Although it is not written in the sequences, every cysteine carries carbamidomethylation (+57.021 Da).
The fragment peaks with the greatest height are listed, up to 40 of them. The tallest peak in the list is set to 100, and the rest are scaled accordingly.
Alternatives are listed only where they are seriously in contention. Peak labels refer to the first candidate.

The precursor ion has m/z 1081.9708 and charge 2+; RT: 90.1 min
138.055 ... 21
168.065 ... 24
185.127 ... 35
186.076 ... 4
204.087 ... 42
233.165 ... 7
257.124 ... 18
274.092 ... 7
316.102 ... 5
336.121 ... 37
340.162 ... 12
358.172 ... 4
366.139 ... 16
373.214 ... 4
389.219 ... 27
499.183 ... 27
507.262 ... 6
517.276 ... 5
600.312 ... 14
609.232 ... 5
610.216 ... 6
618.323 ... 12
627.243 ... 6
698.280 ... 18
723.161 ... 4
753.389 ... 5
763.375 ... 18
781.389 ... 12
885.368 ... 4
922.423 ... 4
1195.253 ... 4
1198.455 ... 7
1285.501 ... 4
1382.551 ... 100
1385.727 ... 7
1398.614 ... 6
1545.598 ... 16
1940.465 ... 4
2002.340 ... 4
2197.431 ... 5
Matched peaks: y12 (1382.551) | b3 (389.219) | int QQ (257.124) | b6-H2O (763.375) | y5 (698.280) | y13 (1545.598) | b5-H2O (600.312) | b5 (618.323) | int QQT-H2O (340.162) | b6 (781.389) | a2 (233.165) | y10 (1198.455) | y4-NH3 (610.216) | y4 (627.243) | b4 (517.276) | a6 (753.389) | y11 (1285.501) | int QQT (358.172)
Candidate sequences:
- FIQQTYPSGGEEQAQ(deam)YCR (90%)
Calculated mass: 2161.9375 Da | Precursor error: -4.8 ppm | Matched intensity: 51% | Bonds covered: 8 of 17 | Organism: Homo sapiens | Neutral mass: 2161.927 Da | Order not fixed by the main ion series: F1-Q3, G9-Q13, Q15-R18

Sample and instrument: Species sampled: Homo sapiens. Conditions of this sample: material: cells; strain: 143B.TK- and its rho0 derivative (mixed); method: SILAC labelling, Q Exactive; silac mix: rho0 cells versus parental 143B.TK- cells. Protease for the digest: trypsin. Peptides were fragmented with HCD.